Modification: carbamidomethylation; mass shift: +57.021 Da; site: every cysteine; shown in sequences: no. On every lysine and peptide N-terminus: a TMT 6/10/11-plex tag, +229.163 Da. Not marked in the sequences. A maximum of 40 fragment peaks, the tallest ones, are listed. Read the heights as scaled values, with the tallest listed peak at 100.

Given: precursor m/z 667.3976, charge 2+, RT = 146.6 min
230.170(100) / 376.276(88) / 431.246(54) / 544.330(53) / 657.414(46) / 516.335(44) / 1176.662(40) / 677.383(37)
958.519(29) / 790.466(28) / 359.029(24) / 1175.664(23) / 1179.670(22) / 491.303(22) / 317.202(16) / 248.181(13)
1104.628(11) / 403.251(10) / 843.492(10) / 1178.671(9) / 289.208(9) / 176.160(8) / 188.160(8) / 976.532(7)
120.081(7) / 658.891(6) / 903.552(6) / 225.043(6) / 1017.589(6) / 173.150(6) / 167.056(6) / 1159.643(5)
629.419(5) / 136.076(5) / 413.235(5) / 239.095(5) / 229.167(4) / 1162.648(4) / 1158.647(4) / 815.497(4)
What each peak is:
376.276  y1
491.303  y2
677.383  y3
790.466  y4
903.552  y5
1017.589  y6
317.202  b1
431.246  b2
544.330  b3
657.414  b4
843.492  b5
958.519  b6
413.235  b2-H2O
289.208  a1
403.251  a2
516.335  a3
629.419  a4
815.497  a5
658.891  precursor-NH3++
230.170  cleaved tag
Candidate sequences: {"SNILWDK": "99%"}
PTMs: only the fixed ones; Chemical formula: C56[13C]8H102N12[15N]2O16; Calculated mass: 1332.7807 Da; Mass error: -0.1 ppm; Explained intensity: 73%; Organism: Homo sapiens; Observed mass: 1332.781 Da; Residues whose order the peaks leave open: none

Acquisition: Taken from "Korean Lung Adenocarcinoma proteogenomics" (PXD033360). Sample source (organism): Homo sapiens. Experimental condition: material: lung tissue; clinical group: never-smoker lung adenocarcinoma without EGFR or ALK alteration; extract: tryptic peptides, high-pH reversed-phase fraction, global proteome; fraction: 16. Protein digestion was performed with trypsin. For these measurements the instrument was Q Exactive and fragmentation was done by HCD.